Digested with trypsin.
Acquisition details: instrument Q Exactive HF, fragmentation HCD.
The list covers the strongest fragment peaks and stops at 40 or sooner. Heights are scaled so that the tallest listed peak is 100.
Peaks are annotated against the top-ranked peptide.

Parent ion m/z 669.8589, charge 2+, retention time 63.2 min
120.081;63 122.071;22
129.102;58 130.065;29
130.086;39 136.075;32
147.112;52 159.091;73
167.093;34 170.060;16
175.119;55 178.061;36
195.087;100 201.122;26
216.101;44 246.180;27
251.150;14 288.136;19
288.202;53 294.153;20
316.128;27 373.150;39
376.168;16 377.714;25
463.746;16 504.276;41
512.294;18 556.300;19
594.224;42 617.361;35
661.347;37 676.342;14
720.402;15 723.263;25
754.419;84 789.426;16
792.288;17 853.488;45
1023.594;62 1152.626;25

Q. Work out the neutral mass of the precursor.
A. 1337.703 Da, which is the difference m/z − 1.00728 multiplied by 2.

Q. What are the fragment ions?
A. {"y1": 175.119, "y2": 288.202, "y4": 504.276, "y5": 617.361, "y6": 754.419, "y6^2+": 377.714, "y7": 853.488, "y9": 1023.594, "y9^2+": 512.294, "y10": 1152.626, "b2": 316.128, "b3": 373.150, "a2": 288.136, "parent-NH3^2+": 661.347, "IS internal": 201.122, "HI internal": 251.150, "imm W": 159.091}

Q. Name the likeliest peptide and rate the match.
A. WEGLVHISELR
Match probability: 0.99

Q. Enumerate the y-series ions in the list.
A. y1, y2, y4, y5, y6, y7, y9 and y10.